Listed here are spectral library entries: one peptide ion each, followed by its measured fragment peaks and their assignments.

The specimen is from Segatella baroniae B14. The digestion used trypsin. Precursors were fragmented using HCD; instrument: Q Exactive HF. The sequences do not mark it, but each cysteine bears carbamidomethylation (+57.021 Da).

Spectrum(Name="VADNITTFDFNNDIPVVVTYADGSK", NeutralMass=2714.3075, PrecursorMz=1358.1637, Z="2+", data=[(1135.60, 1.00, "y11"), (741.34, 0.39, "y7"), (840.41, 0.30, "y8"), (939.48, 0.21, "y9"), (1854.88, 0.17), (1853.91, 0.17, "y17"), (640.29, 0.15, "y6"), (1248.69, 0.15, "y12"), (1591.80, 0.14, "y15"), (477.23, 0.13, "y5"), (2204.05, 0.12), (1738.86, 0.11, "y16"), (2000.97, 0.10, "y18"), (513.27, 0.10, "b5"), (1477.76, 0.10, "y14"), (485.27, 0.09, "a5"), (400.18, 0.09, "b4"), (291.17, 0.08, "y3"), (2203.10, 0.08), (2101.99, 0.08, "y19"), (845.43, 0.08), (1363.72, 0.08, "y13"), (406.19, 0.08, "y4"), (468.25, 0.08), (414.20, 0.06, "int ADNI"), (1855.84, 0.06), (1117.59, 0.05, "y11-H2O"), (680.33, 0.05), (496.24, 0.05, "b5-NH3"), (296.20, 0.04, "int PVV"), (301.11, 0.04, "int ADN"), (386.20, 0.04), (697.35, 0.04, "b7-H2O"), (977.46, 0.04, "b9"), (844.42, 0.04, "b8-H2O"), (596.31, 0.04, "b6-H2O"), (786.39, 0.04), (827.40, 0.04), (679.35, 0.03), (1467.66, 0.03)])
Estimated confidence: secure

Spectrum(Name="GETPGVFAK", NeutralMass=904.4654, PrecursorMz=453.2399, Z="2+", data=[(187.07, 1.00, "b2"), (309.68, 0.82, "y6++"), (159.08, 0.65, "a2"), (618.36, 0.65, "y6"), (242.00, 0.40), (141.07, 0.36), (74.06, 0.31, "imm(T)"), (84.04, 0.30, "imm(E-H2O)"), (521.31, 0.28, "y5"), (365.22, 0.28, "y3"), (147.11, 0.28, "y1"), (129.10, 0.26, "y1-H2O"), (254.15, 0.22, "int PGV"), (70.07, 0.21, "imm(P)"), (351.20, 0.20, "y7-H2O++"), (210.03, 0.18), (218.15, 0.16, "y2"), (84.08, 0.16, "imm(K-NH3)"), (130.09, 0.14, "y1-NH3"), (223.99, 0.14), (288.12, 0.13, "b3"), (719.41, 0.12, "y7"), (155.08, 0.12, "int PG"), (102.06, 0.11, "imm(E)"), (401.22, 0.10, "int PGVF"), (472.26, 0.10, "int PGVFA"), (181.10, 0.09), (373.23, 0.08), (444.26, 0.08), (86.10, 0.08), (124.04, 0.07), (360.21, 0.07, "y7++"), (134.99, 0.07), (464.29, 0.07, "y4"), (242.11, 0.07), (120.08, 0.07, "imm(F)"), (153.10, 0.07), (389.20, 0.06), (213.09, 0.06), (226.16, 0.06)])
Estimated confidence: secure

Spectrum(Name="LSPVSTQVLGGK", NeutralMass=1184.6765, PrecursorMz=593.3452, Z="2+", data=[(789.45, 1.00, "y8"), (169.13, 0.83, "int PV-CO"), (493.29, 0.63, "y10++"), (86.10, 0.37, "imm(L/I)"), (197.13, 0.35, "int PV"), (888.52, 0.25, "y9"), (171.15, 0.20), (985.57, 0.19, "y10"), (261.16, 0.19, "y3"), (173.13, 0.19, "a2"), (374.24, 0.16, "y4"), (702.42, 0.12, "y7"), (201.12, 0.12, "b2"), (129.10, 0.11, "y1-H2O"), (147.11, 0.11, "y1"), (284.16, 0.11, "int SPV"), (416.21, 0.08, "int VSTQ"), (473.31, 0.08, "y5"), (484.28, 0.08, "b5"), (84.08, 0.08, "imm(K-NH3)"), (199.14, 0.07), (136.08, 0.07), (461.71, 0.06), (130.09, 0.06, "y1-NH3"), (143.12, 0.06, "int LG-CO"), (204.13, 0.06, "y2"), (601.37, 0.06, "y6"), (475.28, 0.06), (120.08, 0.05), (260.20, 0.05), (612.34, 0.05, "int PVSTQV"), (235.11, 0.05), (280.16, 0.05, "b3-H2O"), (355.07, 0.05), (529.30, 0.04), (705.34, 0.04), (678.32, 0.04), (536.80, 0.04, "y11++"), (171.11, 0.04, "int LG"), (185.09, 0.04, "int SP")])
Estimated confidence: secure